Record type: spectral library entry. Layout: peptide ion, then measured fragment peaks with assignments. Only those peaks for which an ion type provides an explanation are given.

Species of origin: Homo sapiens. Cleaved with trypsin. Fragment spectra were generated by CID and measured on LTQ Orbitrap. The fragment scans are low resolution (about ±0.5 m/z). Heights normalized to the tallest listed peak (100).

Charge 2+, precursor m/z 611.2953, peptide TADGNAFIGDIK
260.4	28	y2
288.2	16	b3
375.4	11	y3
432.4	70	y4
433.4	23	y4 iso1
525.5	18	y10²⁺
530.3	26	b6
545.4	67	y5
546.5	21	y5 iso1
692.5	100	y6
693.5	42	y6 iso1
763.6	47	y7
764.6	30	y7 iso1
829.5	14	b9-H2O
877.7	17	y8
878.7	11	y8 iso1
934.7	36	y9
935.7	17	y9 iso1
962.6	20	b10
1032.6	13	y10-NH3
1049.6	84	y10
1050.6	71	y10 iso1
Confidence in the match: very strong